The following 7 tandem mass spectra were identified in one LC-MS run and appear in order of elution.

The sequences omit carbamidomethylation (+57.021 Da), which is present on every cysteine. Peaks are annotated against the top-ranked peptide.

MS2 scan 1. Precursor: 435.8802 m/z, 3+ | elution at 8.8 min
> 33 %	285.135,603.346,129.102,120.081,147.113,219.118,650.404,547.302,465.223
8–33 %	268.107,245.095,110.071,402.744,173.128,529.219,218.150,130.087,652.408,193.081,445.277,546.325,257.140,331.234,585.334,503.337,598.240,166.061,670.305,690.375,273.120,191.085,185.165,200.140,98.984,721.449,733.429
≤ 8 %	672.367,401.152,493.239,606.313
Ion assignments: 110.071: Imm-H; 120.081: Imm-F; 129.102: y1-H2O; 130.087: y1-NH3; 147.113: y1; 200.140: y2-H2O; 218.150: y2; 245.095: PM[+15.9949] internal; 257.140: a2; 273.120: GTN internal; 285.135: b2; 331.234: y3; 445.277: y4; 465.223: b4-CH4SO; 529.219: b4; 546.325: y5; 585.334: y6-H2O; 598.240: b5-H2O; 603.346: y6; 672.367: y7-H2O; 690.375: y7
Putative peptide: FHPM[+15.9949]SSGTNLAK [99%]
Modifications: oxidation on M4
Formula: C56H88N16O18S
Monoisotopic mass: 1304.6183 Da
Source protein: Phosphatidylinositol transfer protein SFH5 (SMACR_03640, A0A8S8ZAY3)
Observed mass: 1304.619 Da

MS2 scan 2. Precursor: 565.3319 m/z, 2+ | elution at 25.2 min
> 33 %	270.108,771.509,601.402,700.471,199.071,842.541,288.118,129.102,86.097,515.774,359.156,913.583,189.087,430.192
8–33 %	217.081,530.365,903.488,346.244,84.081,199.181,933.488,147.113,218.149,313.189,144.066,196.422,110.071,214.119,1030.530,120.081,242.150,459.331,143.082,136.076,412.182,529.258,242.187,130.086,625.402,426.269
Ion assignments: 84.081: Imm-K-NH3; 86.097: Imm-L/I; 129.102: y1-H2O; 130.086: y1-NH3; 143.082: AA internal; 147.113: y1; 189.087: a2; 199.071: b2-H2O; 214.119: AAA internal; 217.081: b2; 218.149: y2; 242.150: AAV internal; 242.187: LK internal; 270.108: b3-H2O; 288.118: b3; 313.189: AAAV internal; 346.244: y3; 359.156: b4; 412.182: b5-H2O; 430.192: b5; 459.331: y4; 529.258: b6; 530.365: y5; 601.402: y6; 700.471: y7; 771.509: y8; 842.541: y9; 913.583: y10
Putative peptide: DTAAAVAALKAK [99%]
Modifications: none
Formula: C49H88N14O16
Monoisotopic mass: 1128.6503 Da
Source protein: Tubulin alpha chain (SMACR_04628, A0A8S9A4Y9)
Observed mass: 1128.649 Da

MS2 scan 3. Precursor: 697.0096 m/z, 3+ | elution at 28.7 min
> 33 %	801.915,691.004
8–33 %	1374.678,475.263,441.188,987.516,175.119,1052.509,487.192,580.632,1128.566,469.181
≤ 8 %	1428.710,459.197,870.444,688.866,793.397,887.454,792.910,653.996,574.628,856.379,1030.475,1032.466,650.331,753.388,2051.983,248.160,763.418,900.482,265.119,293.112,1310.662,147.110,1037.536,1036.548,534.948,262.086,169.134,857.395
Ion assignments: 175.119: y1; 459.197: a4; 469.181: b4-H2O; 475.263: y4; 487.192: b4; 580.632: y15(3+); 653.996: y17(3+); 688.866: y12(2+); 691.004: prec-H2O(3+); 753.388: y13(2+); 792.910: y14-H2O(2+); 793.397: y14-NH3(2+); 801.915: y14(2+); 870.444: y15(2+); 887.454: y8
Putative peptide: EGYHPEAYRVPSLDGKDR [90%]
Modifications: none
Formula: C91H137N27O30
Monoisotopic mass: 2088.0025 Da
Source protein: Uncharacterized protein (SMACR_01267, A0A8S9A063)
Observed mass: 2088.007 Da

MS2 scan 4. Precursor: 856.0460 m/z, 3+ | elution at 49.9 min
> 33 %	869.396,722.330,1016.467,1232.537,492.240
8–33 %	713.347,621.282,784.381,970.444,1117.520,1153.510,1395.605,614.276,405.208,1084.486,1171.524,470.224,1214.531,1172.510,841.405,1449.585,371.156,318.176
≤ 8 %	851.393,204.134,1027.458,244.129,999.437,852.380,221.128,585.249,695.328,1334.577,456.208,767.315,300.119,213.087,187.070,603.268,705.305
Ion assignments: 187.070: GE internal; 204.134: y2; 213.087: DP internal; 244.129: b2; 300.119: PDS internal; 318.176: y3; 371.156: PDSA internal; 405.208: y4; 456.208: b4; 470.224: PDSAV internal; 492.240: y5; 603.268: y6-H2O; 614.276: b6; 621.282: y6; 695.328: b7-H2O; 705.305: y7-NH3; 713.347: b7; 722.330: y7; 767.315: b16-NH3(2+); 784.381: b8; 841.405: b9; 851.393: y8-H2O; 852.380: y8-NH3; 869.396: y8; 970.444: b10; 999.437: y9-NH3; 1016.467: y9; 1027.458: b11; 1084.486: b12; 1117.520: y10; 1153.510: b13-H2O; 1171.524: b13; 1214.531: y11-H2O; 1232.537: y11; 1334.577: b14; 1395.605: y12
Putative peptide: KDPDSAVAGEGGSYDTFFTESSNGK [99%]
Modifications: none
Formula: C109H160N28O44
Monoisotopic mass: 2565.1143 Da
Source protein: Tubulin alpha chain (SMACR_04628, A0A8S9A4Y9)
Observed mass: 2565.116 Da

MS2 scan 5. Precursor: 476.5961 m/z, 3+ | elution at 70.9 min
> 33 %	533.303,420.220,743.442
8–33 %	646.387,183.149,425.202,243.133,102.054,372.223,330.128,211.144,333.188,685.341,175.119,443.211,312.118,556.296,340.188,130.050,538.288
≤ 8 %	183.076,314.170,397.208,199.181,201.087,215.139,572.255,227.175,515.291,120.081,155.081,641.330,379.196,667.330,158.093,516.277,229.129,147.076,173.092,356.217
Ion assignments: 102.054: a1; 158.093: y1-NH3; 173.092: a2; 175.119: y1; 183.076: b2-H2O; 183.149: PL-CO internal; 199.181: LL-CO internal; 201.087: b2; 211.144: PL internal; 215.139: EL-CO internal; 227.175: LL internal; 229.129: y2-NH3; 243.133: EL internal; 312.118: b3-H2O; 314.170: AEL internal; 330.128: b3; 333.188: y3; 340.188: LEP internal; 356.217: ELL internal; 372.223: y7(2+); 420.220: y4; 425.202: b4-H2O; 443.211: b4; 515.291: y5-H2O; 516.277: y5-NH3; 533.303: y5; 538.288: b5-H2O; 556.296: b5; 646.387: y6; 667.330: b6-H2O; 685.341: b6; 743.442: y7
Putative peptide: EAELLEPLLSSAR [99%]
Modifications: none
Formula: C62H106N16O22
Monoisotopic mass: 1426.7668 Da
Source protein: Coatomer subunit beta (SMACR_07343, A0A8S8ZH61)
Observed mass: 1426.766 Da

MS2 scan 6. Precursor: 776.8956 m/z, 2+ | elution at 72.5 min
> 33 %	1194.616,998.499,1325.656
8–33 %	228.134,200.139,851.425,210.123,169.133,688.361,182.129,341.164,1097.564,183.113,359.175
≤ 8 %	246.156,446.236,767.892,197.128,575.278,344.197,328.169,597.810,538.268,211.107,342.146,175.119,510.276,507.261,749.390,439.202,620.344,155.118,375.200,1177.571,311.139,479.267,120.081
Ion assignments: 120.081: Imm-F; 169.133: PV-CO internal; 175.119: y1; 197.128: PV internal; 200.139: a2; 210.123: b2-H2O; 211.107: b2-NH3; 228.134: b2; 246.156: y2; 311.139: FY internal; 328.169: VMP internal; 341.164: b3-H2O; 342.146: b3-NH3; 344.197: PVF internal; 359.175: b3; 375.200: y3; 439.202: b4-NH3; 446.236: y4; 507.261: PVFY internal; 538.268: b5-NH3; 575.278: y5; 597.810: y10(2+); 620.344: PVFYL internal; 688.361: y6; 749.390: PVFYLE internal; 767.892: prec-H2O(2+); 851.425: y7; 998.499: y8; 1097.564: y9; 1194.616: y10; 1325.656: y11
Putative peptide: QVMPVFYLEAEAR [99%]
Modifications: none
Formula: C71H109N17O20S
Monoisotopic mass: 1551.7755 Da
Source protein: Pyruvate decarboxylase (SMACR_04539, A0A8S8ZR47)
Observed mass: 1551.777 Da

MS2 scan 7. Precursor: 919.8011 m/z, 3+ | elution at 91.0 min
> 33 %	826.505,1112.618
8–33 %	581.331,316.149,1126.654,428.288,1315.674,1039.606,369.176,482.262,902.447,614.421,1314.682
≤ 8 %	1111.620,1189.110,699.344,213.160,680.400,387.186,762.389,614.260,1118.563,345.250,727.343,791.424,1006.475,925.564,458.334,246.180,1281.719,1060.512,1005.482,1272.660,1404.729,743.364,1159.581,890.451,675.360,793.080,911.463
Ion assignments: 213.160: VI internal; 246.180: y2; 316.149: b3; 345.250: y3; 369.176: b4-H2O; 387.186: b4; 458.334: y4; 482.262: PDGVI internal; 581.331: PDGVIV internal; 614.421: y6; 743.364: b8-H2O; 826.505: y8; 925.564: y9; 1039.606: y10; 1126.654: y11; 1272.660: y12-NH3; 1404.729: y13
Putative peptide: SDIASSSLSSVFTADYSNVPDGVIVVK [90%]
Modifications: none
Formula: C121H193N29O44
Monoisotopic mass: 2756.3756 Da
Source protein: Protein kinase domain-containing protein (SMACR_00538, A0A8S8ZXC2)
Observed mass: 2756.381 Da

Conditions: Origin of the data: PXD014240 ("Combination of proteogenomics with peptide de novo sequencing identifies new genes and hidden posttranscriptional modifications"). Sample species: Sordaria macrospora. Sample details: strain: R19027 (wild type); genotype: wild type; genome: PRJNA391581; material: mycelium; time: 7 days; medium: BMM liquid medium; method: trypsin digestion, pH 8. Digestion was done with trypsin.